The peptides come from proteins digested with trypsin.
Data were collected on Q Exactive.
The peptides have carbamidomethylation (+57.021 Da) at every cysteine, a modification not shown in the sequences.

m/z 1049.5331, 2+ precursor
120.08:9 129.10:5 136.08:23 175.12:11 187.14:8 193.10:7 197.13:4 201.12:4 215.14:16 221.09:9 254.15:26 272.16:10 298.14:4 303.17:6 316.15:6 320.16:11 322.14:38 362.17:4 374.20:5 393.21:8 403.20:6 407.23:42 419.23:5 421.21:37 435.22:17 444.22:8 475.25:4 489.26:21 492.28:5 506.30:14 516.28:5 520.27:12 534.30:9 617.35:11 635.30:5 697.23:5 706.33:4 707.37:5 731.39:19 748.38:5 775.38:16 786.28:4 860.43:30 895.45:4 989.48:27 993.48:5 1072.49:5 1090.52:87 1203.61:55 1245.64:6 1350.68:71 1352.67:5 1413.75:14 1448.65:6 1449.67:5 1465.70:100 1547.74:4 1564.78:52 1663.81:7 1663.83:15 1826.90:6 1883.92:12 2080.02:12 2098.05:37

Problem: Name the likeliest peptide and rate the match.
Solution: ITGYVVDFLTEENKWQR
Confidence: secure, 99%

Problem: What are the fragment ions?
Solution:
- 1465.70: y11
- 1090.52: y8
- 1350.68: y10
- 1203.61: y9
- 1564.78: y12
- 407.23: a4
- 322.14: int TGY
- 421.21: int TGYV
- 2098.05: prec
- 860.43: y6
- 989.48: y7
- 254.15: b3-H2O
- 136.08: imm. Y
- 489.26: y3
- 731.39: y5
- 435.22: b4
- 215.14: b2
- 1663.83: y13
- 506.30: a5
- 1883.92: y15
- 175.12: y1
- 320.16: int GYV
- 617.35: y4
- 272.16: b3
- 534.30: b5
- 120.08: imm. F
- 221.09: int GY
- 187.14: a2
- 193.10: int GY-CO
- 1826.90: y14
- 303.17: y2
- 419.23: int GYVV
- 748.38: b7
- 516.28: b5-H2O
- 475.25: int VDFL
- 197.13: b2-H2O
- 895.45: b8
- 1547.74: y12-NH3
- 362.17: int VDF

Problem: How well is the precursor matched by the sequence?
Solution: The expected m/z is 1049.5338, making the error -0.7 ppm.

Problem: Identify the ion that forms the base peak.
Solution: The signal at m/z 1465.70 corresponds to y11, namely the last 11 residues (DFLTEENKWQR), charge 1+.

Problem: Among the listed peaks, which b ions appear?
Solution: b2, b3, b4, b5, b7 and b8.